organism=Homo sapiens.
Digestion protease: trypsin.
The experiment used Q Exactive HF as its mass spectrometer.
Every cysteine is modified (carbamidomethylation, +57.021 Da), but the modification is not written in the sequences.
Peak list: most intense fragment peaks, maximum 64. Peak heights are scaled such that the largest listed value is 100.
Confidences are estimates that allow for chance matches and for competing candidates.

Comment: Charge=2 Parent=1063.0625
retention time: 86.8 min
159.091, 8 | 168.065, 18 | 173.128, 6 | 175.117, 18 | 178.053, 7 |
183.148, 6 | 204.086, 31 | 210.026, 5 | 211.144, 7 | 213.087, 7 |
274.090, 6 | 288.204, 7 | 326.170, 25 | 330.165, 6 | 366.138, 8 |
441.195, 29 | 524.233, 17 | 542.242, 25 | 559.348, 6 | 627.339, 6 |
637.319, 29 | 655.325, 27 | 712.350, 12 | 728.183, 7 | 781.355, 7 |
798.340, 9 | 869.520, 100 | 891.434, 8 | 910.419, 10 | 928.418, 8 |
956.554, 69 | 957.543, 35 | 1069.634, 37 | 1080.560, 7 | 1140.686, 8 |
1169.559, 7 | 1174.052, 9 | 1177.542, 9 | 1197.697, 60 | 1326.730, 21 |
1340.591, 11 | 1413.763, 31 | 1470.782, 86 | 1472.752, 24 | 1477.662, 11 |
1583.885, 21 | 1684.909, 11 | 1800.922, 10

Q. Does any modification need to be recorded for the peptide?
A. No, there is none to report.

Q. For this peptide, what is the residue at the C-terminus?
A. That is arginine (R).

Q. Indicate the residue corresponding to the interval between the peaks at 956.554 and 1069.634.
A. Peak-to-peak difference 113.080; matches leucine or isoleucine (L/I), residue mass 113.084.

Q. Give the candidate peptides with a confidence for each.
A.
1) DPLDTLGSEGALSPGGVASLLR (confidence 99%)

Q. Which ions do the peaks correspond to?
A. 175.117: y1 | 288.204: y2 | 559.348: y5 | 869.520: y9 | 956.554: y10 | 1069.634: y11 | 1140.686: y12 | 1197.697: y13 | 1326.730: y14 | 1413.763: y15 | 1470.782: y16 | 1583.885: y17 | 1684.909: y18 | 213.087: b2 | 326.170: b3 | 441.195: b4 | 542.242: b5 | 655.325: b6 | 712.350: b7 | 928.418: b9 | 1169.559: b12 | 524.233: b5-H2O | 637.319: b6-H2O | 910.419: b9-H2O | 183.148: internal PL-CO | 211.144: internal PL | 330.165: internal LDT

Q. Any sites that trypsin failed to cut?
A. There are none.